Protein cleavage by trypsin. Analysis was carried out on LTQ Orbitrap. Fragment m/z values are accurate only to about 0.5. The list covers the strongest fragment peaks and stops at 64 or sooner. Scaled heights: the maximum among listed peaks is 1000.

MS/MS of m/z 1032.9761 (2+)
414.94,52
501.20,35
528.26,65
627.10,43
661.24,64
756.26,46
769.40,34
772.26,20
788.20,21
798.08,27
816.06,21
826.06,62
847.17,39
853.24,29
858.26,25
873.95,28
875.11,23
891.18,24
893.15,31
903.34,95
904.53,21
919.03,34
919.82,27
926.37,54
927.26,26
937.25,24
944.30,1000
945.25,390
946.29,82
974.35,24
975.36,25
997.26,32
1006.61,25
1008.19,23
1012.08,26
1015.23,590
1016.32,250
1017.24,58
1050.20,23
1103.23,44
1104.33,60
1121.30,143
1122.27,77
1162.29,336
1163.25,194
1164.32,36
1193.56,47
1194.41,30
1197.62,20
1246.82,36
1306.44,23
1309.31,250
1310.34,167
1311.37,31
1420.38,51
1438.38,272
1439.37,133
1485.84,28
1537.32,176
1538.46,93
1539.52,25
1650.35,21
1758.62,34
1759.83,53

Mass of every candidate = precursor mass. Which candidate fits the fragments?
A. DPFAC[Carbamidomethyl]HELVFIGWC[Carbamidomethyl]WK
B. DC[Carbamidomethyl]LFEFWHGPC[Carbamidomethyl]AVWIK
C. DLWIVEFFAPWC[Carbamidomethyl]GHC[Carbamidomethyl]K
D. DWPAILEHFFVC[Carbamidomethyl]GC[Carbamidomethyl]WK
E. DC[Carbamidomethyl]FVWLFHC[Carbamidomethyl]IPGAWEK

(C)
The matched b and y ions number 3 for A, 4 for B, 22 for C, 3 for D and 2 for E.

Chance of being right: 99%
Peak labels:
414.94,b3+
501.20,y4+
528.26,b4+
627.10,b5+
661.24,y5+
756.26,b6+
769.40,y12++
847.17,y6+
903.34,b7+
904.53,b7+ iso1
944.30,y7+
945.25,y7+ iso1
975.36,y15++
997.26,y8-H2O+
1015.23,y8+
1016.32,y8+ iso1
1050.20,b8+
1103.23,b9-H2O+
1121.30,b9+
1122.27,b9+ iso1
1162.29,y9+
1163.25,y9+ iso1
1309.31,y10+
1310.34,y10+ iso1
1420.38,y11-H2O+
1438.38,y11+
1439.37,y11+ iso1
1537.32,y12+
1538.46,y12+ iso1
1758.62,b14+